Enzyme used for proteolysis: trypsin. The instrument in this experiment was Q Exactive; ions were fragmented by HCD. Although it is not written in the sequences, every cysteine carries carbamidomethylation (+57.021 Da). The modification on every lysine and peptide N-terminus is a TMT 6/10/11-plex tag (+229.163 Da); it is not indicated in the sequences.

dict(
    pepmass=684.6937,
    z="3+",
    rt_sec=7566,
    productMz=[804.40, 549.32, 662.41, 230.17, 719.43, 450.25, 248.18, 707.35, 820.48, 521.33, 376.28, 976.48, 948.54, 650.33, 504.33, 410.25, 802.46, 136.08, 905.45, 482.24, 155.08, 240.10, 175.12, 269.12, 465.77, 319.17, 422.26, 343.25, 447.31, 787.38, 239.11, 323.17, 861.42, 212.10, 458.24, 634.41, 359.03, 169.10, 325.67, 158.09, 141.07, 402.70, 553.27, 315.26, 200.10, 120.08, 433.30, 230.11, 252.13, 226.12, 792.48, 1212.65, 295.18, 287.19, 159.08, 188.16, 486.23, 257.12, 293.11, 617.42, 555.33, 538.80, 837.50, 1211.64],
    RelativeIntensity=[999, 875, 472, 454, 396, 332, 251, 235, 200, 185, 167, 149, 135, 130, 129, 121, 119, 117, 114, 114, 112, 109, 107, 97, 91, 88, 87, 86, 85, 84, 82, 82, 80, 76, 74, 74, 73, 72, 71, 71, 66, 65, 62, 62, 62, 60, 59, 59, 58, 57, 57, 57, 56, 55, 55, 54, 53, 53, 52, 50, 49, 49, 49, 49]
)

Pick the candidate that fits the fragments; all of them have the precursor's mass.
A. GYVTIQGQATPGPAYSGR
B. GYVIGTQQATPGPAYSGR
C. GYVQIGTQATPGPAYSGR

Choice B (GYVIGTQQATPGPAYSGR). Number of matched b and y ions: 15 for A, 18 for B and 15 for C.

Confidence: 99%
Peak annotations: 136.08 is imm. Y; 141.07 is GT-H2O internal; 155.08 is PG internal; 158.09 is y1-NH3; 159.08 is GT internal; 169.10 is PA internal; 175.12 is y1; 200.10 is QA internal; 212.10 is TQ-H2O internal; 226.12 is GPA internal; 230.11 is TQ internal; 230.17 is cleaved tag; 252.13 is PGP internal; 257.12 is QQ internal; 287.19 is b1; 319.17 is y3; 323.17 is PGPA internal; 325.67 is y6++; 402.70 is y8++; 422.26 is a2; 450.25 is b2; 482.24 is y4; 486.23 is PGPAY internal; 521.33 is a3; 549.32 is b3; 553.27 is y5; 634.41 is a4; 650.33 is y6; 662.41 is b4; 707.35 is y7; 719.43 is b5; 787.38 is y8-NH3; 792.48 is a6; 802.46 is b6-H2O; 804.40 is y8; 820.48 is b6; 905.45 is y9; 948.54 is b7; 976.48 is y10